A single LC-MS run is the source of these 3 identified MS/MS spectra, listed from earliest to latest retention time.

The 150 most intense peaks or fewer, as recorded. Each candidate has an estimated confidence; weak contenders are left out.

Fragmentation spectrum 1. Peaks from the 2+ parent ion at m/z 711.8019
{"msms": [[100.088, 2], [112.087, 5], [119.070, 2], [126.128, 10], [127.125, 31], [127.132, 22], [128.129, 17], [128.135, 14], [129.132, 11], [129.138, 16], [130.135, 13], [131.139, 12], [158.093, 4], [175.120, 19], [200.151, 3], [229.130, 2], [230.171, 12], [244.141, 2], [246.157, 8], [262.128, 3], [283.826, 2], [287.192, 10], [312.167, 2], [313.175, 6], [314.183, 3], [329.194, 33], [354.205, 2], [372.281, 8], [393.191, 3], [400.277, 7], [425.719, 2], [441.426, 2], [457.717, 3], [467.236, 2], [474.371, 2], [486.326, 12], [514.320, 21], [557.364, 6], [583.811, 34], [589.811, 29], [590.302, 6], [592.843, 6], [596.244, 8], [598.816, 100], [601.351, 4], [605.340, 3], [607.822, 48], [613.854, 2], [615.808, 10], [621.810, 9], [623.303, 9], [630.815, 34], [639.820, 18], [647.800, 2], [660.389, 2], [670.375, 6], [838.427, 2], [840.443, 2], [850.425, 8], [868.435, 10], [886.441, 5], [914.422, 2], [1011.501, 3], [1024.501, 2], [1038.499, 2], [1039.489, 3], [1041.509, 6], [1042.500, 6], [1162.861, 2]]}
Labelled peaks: y1 at 175.120, y2 at 246.157, y3 at 393.191, b1 at 287.192, b2 at 400.277, b3 at 514.320, b4 at 601.351, y1-NH3 at 158.093, y2-NH3 at 229.130, y3-CH4SO at 329.194, b5-H3PO4 at 670.375, a2 at 372.281, a3 at 486.326, imm(R-NH3) at 112.087, cleaved tag at 230.171, reporter ion at 126.128, reporter ion at 127.125, reporter ion at 127.132, reporter ion at 128.129, reporter ion at 128.135, reporter ion at 129.132, reporter ion at 129.138, reporter ion at 130.135, reporter ion at 131.139
Proposed sequence: [TMT6plex]-GLNSS[Phospho]M[Oxidation]DM[Oxidation]AR
Assignment confidence: 0.95
Mods: a TMT 6/10/11-plex tag on the N-terminus, phosphorylation on S5, oxidation on M6 and oxidation on M8; Backbone bonds with an ion: 7 of 9; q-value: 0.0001; Residues whose order the peaks leave open: S5-D7

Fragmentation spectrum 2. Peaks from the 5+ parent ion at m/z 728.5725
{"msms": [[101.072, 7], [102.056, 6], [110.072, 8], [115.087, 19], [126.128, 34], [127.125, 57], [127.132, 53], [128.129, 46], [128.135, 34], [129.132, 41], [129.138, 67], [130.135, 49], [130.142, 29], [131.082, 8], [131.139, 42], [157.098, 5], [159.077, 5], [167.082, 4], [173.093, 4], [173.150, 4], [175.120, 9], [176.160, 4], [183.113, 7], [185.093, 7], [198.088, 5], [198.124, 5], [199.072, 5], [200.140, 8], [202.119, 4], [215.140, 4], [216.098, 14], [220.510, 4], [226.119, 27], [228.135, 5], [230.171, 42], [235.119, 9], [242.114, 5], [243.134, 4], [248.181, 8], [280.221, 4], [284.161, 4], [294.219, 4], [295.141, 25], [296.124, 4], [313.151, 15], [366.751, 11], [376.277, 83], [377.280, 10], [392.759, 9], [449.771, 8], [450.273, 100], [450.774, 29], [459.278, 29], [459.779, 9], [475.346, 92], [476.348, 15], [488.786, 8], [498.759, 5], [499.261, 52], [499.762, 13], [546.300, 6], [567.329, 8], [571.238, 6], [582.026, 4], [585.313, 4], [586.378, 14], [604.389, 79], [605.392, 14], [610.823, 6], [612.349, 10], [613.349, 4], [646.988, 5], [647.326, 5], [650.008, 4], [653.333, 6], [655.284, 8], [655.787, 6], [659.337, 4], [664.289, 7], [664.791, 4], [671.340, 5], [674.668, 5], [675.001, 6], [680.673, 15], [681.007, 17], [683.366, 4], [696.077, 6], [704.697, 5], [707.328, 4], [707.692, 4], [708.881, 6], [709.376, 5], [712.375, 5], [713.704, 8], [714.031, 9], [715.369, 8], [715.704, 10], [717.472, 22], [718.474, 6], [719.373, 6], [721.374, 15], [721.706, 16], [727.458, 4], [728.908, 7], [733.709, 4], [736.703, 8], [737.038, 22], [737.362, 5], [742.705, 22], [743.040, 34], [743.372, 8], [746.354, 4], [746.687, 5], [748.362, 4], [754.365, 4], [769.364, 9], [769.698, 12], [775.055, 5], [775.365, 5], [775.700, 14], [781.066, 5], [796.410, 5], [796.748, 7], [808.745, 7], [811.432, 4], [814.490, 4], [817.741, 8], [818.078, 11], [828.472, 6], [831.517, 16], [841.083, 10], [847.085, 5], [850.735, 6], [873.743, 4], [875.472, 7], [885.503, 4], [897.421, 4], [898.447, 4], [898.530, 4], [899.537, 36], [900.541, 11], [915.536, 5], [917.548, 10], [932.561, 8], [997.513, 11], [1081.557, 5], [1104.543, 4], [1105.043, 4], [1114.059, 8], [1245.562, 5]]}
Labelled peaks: y1 at 376.277, y2 at 475.346, y3 at 604.389, y4 at 717.472, y5 at 831.517, y6 at 932.561, b1²⁺ at 294.219, b4 at 997.513, b4²⁺ at 499.261, b15³⁺ at 746.354, b16³⁺ at 775.365, y3-H2O at 586.378, y5-NH3 at 814.490, y6-NH3 at 915.536, b3-H3PO4²⁺ at 392.759, b4-H3PO4 at 899.537, b4-H3PO4²⁺ at 450.273, b6-H3PO4²⁺ at 567.329, internal SA-CO at 131.082, internal SP-CO at 157.098, internal SA at 159.077, internal SP-H2O at 167.082, internal AT at 173.093, internal SP at 185.093, internal QS-H2O at 198.088, internal PQ-CO at 198.124, internal NL-CO at 200.140, internal LE-CO at 215.140, internal QS at 216.098, internal PQ at 226.119, internal NL at 228.135, internal PH at 235.119, internal LE at 243.134, internal VSP at 284.161, internal SPQ-H2O at 295.141, internal SPQ at 313.151, imm(Q) at 101.072, imm(E) at 102.056, imm(H) at 110.072, cleaved tag at 230.171, reporter ion at 126.128, reporter ion at 127.125, reporter ion at 127.132, reporter ion at 128.129, reporter ion at 128.135, reporter ion at 129.132, reporter ion at 129.138, reporter ion at 130.135, reporter ion at 130.142, reporter ion at 131.139, y1+i at 377.280, b4-H3PO4²⁺+i at 450.774, y2+i at 476.348, b4²⁺+i at 499.762, y3+i at 605.392, y4+i at 718.474, b15³⁺+i at 746.687, b16³⁺+i at 775.700, b4-H3PO4+i at 900.541
Proposed sequence: [TMT6plex]-K[TMT6plex]QS[Phospho]DPHSM[Oxidation]DRDGQTVSPQSATNLEVK[TMT6plex]
Assignment confidence: 0.85
Mods: a TMT 6/10/11-plex tag on the N-terminus, a TMT 6/10/11-plex tag on K1, phosphorylation on S3, oxidation on M8 and a TMT 6/10/11-plex tag on K26; Backbone bonds with an ion: 10 of 25; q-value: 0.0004; Residues whose order the peaks leave open: Q2-D4, P5-V15, P17-A20

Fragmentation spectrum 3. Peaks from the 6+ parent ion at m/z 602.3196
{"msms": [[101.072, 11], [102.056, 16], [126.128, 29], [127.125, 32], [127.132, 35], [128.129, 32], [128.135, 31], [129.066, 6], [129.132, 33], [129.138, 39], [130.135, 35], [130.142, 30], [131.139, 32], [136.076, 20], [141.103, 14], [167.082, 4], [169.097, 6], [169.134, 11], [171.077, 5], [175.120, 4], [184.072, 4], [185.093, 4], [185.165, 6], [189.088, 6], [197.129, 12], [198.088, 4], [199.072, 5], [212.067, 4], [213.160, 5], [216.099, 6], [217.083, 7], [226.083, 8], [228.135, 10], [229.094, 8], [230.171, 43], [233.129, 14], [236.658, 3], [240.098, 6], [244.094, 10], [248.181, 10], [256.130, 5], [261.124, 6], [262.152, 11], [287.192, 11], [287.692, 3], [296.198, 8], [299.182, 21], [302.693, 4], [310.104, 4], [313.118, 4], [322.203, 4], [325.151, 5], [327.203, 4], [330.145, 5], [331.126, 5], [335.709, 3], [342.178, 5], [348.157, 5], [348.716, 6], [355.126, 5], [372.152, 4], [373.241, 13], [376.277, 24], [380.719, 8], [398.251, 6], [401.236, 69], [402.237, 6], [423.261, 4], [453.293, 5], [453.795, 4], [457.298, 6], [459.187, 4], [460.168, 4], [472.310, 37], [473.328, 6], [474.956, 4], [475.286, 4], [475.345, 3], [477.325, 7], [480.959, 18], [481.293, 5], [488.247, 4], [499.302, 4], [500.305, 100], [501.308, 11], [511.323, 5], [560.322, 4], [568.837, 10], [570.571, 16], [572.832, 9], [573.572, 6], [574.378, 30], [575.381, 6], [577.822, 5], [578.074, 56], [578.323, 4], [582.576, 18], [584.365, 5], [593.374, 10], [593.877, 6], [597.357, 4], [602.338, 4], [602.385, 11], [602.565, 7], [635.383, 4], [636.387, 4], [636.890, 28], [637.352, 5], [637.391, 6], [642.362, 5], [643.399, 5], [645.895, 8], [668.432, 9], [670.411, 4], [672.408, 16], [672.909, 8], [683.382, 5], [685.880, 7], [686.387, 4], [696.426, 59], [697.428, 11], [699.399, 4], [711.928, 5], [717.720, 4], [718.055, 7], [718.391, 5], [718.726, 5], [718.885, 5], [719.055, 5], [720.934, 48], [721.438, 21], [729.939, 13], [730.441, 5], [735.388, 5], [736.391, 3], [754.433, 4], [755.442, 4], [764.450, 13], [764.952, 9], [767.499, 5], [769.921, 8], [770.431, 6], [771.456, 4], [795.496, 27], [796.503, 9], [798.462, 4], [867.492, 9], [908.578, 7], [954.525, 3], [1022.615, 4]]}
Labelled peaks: y1 at 376.277, y2 at 477.325, y3 at 574.378, y7²⁺ at 642.362, y8²⁺ at 685.880, y10²⁺ at 769.921, b1 at 287.192, b2 at 401.236, b3 at 500.305, b4 at 597.357, b5 at 696.426, b6 at 795.496, b7 at 908.578, b8 at 1022.615, y4-H3PO4 at 643.399, y4-H3PO4²⁺ at 322.203, y5-H3PO4 at 771.456, y7-H3PO4²⁺ at 593.374, y8-H3PO4²⁺ at 636.890, y9-H3PO4²⁺ at 672.408, y10-H3PO4²⁺ at 720.934, y11-H3PO4²⁺ at 764.450, a2 at 373.241, a3 at 472.310, a5 at 668.432, a6 at 767.499, internal PA-CO at 141.103, internal SP-H2O at 167.082, internal PA at 169.097, internal VP-CO at 169.134, internal SP at 185.093, internal VL-CO at 185.165, internal SE-CO at 189.088, internal VP at 197.129, internal QS-H2O at 198.088, internal SE-H2O at 199.072, internal VL at 213.160, internal QS at 216.099, internal SE at 217.083, internal EN-H2O at 226.083, internal LN at 228.135, internal NN at 229.094, internal PY-CO at 233.129, internal EN at 244.094, internal SPA at 256.130, internal PY at 261.124, internal VPV at 296.198, internal SEN-H2O at 313.118, internal VLN at 327.203, internal PYS-H2O at 330.145, internal SEN at 331.126, internal LNN at 342.178, internal PYS at 348.157, internal NEQ at 372.152, internal NEQS at 459.187, internal SENE at 460.168, internal PASGK[TMT6plex] at 670.411, imm(Q) at 101.072, imm(E) at 102.056, imm(Y) at 136.076, cleaved tag at 230.171, reporter ion at 126.128, reporter ion at 127.125, reporter ion at 127.132, reporter ion at 128.129, reporter ion at 128.135, reporter ion at 129.132, reporter ion at 129.138, reporter ion at 130.135, reporter ion at 130.142, reporter ion at 131.139, b2+i at 402.237, b3+i at 501.308, y3+i at 575.381, y7-H3PO4²⁺+i at 593.877, y8-H3PO4²⁺+i at 637.391, y9-H3PO4²⁺+i at 672.909, y8²⁺+i at 686.387, b5+i at 697.428, y10-H3PO4²⁺+i at 721.438, y11-H3PO4²⁺+i at 764.952, b6+i at 796.503
Proposed sequence: [TMT6plex]-GNVPVVLNNPYSENEQSPASGK[TMT6plex]QS[Phospho]PTK[TMT6plex]
Assignment confidence: 0.99
Mods: a TMT 6/10/11-plex tag on the N-terminus, a TMT 6/10/11-plex tag on K22, phosphorylation on S24 and a TMT 6/10/11-plex tag on K27; Backbone bonds with an ion: 14 of 26; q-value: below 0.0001; Residues whose order the peaks leave open: N9-S17, P18-A19, G21-S24

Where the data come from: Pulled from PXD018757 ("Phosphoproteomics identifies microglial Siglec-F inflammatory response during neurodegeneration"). Material from Mus musculus was analysed. Experimental condition: method: TMT labelled, phosphopeptide enrichment, LC-MS/MS. Cleaved with trypsin. Fragment ions were generated by HCD.